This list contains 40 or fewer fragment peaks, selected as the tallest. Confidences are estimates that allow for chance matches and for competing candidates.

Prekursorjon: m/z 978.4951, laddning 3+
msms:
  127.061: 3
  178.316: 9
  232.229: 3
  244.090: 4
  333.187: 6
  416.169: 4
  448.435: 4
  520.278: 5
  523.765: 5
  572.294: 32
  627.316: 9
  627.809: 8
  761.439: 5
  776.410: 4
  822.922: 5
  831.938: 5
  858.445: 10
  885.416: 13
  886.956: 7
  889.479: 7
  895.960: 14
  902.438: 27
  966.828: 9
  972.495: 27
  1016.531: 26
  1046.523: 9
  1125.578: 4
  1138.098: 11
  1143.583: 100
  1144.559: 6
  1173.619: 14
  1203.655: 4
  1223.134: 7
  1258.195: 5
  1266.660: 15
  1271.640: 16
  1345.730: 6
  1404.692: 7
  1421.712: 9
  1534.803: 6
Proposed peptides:
* QDGTSVASRPPPLDLQQPSTSTSHLSAR (0.90)
Elemental formula: C122H201N39O45; Calculated monoisotopic mass: 2932.4639 Da; Precursor error: -0.1 ppm; Bond coverage: 13 of 27; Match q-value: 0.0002; Neutral mass: 2932.463 Da; Order not shown by the fragments: Q1-D2, G3-T4, S8-R9, P10-D14, S19-T20, S21-L25, S26-R28
Explained peaks: 244.090: b2 | 333.187: y3 | 520.278: internal PPPLD | 523.765: y10++ | 572.294: y11++ | 627.316: y12-H2O++ | 627.809: y12-NH3++ | 822.922: b16-H2O++ | 831.938: b16++ | 858.445: y8 | 885.416: b9-NH3 | 886.956: b17-H2O++ | 895.960: b17++ | 902.438: b9 | 972.495: precursor-H2O+++ | 1016.531: y19++ | 1046.523: y10 | 1125.578: y11-H2O | 1138.098: y21++ | 1143.583: y11 | 1173.619: y22++ | 1223.134: y23++ | 1266.660: y24++ | 1271.640: y12 | 1404.692: b14-NH3 | 1421.712: b14 | 1534.803: b15

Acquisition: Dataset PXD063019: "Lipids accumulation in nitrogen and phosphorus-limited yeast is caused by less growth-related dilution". The study's record names Yarrowia lipolytica and Rhodotorula toruloides. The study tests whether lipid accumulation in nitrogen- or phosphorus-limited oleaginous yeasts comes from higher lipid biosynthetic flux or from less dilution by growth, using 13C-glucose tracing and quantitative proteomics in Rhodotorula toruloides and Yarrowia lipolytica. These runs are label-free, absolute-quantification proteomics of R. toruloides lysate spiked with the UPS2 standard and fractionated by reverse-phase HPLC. Recorded for this sample: strain: IFO0880; material: cells; method: label-free data-dependent acquisition, Orbitrap Fusion Lumos. The enzyme used for digestion was trypsin. MS2 fragmentation method: HCD.